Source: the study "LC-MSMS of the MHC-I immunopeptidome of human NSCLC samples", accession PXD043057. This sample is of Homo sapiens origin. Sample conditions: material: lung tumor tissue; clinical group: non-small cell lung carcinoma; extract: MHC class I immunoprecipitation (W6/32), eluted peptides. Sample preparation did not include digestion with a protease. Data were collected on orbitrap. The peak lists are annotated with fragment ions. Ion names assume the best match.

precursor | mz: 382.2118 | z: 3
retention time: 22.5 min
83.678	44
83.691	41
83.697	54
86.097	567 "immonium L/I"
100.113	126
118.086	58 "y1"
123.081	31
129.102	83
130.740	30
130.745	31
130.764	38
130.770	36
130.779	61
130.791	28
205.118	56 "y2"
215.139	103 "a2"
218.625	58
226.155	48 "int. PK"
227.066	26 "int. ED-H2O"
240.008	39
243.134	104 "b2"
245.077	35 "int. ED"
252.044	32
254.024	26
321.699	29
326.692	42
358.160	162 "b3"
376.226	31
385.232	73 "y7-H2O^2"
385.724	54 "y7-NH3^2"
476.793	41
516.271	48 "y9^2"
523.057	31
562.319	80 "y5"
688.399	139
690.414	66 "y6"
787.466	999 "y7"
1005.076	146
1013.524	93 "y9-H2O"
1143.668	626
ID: IEDPKKQTSV
Reliability: firm, 99%
PTMs: none
Elemental formula: C49H85N13O18
Calculated monoisotopic mass: 1143.6136 Da
Precursor mass error: +0.0 ppm
Explained intensity: 58%
Backbone bonds with an ion: 7 of 9
Residues the ladder does not order: K6-T8